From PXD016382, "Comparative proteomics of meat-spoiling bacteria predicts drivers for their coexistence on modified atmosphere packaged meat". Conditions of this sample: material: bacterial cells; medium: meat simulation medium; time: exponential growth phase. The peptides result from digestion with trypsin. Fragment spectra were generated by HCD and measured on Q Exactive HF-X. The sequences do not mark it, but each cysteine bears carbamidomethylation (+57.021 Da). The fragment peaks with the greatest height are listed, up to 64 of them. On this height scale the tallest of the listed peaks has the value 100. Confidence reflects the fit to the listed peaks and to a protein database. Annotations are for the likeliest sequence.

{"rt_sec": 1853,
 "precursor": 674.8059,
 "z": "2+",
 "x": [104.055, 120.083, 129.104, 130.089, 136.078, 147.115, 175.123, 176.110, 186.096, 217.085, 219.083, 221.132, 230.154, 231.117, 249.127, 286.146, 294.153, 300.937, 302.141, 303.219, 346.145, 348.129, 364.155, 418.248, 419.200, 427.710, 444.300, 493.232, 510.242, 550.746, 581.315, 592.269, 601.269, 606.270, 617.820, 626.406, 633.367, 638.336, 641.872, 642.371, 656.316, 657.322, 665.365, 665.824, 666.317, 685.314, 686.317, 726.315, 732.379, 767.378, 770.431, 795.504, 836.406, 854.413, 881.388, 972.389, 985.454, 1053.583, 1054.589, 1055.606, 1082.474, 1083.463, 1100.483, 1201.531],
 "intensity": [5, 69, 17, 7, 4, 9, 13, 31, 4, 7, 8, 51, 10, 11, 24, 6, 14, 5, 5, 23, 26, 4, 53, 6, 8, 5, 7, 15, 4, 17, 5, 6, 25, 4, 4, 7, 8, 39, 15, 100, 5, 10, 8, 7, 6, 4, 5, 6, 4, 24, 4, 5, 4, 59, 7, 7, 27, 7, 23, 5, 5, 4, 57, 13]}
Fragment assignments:
y1	147.115
y2	303.219
y3	418.248
y4	581.315
y5	638.336
y6	767.378
y7	854.413
y7(2+)	427.710
y8	985.454
y8(2+)	493.232
y9	1100.483
y9(2+)	550.746
y10	1201.531
y10(2+)	601.269
b2	249.127
b3	364.155
y1-H2O	129.104
y1-NH3	130.089
y7-H2O	836.406
y7-NH3(2+)	419.200
y9-H2O	1082.474
y9-NH3	1083.463
y10-H2O(2+)	592.269
b2-H2O	231.117
b3-H2O	346.145
a2	221.132
TD internal	217.085
MS internal	219.083
TDM internal	348.129
imm. M	104.055
imm. F	120.083
imm. Y	136.078
Peptide candidates:
1. FTDMSEGYDRK - 99%
Calculated monoisotopic mass: 1347.5765 Da | Mass error: +15.4 ppm | Share of listed intensity explained: 65% | Residues whose order the peaks leave open: none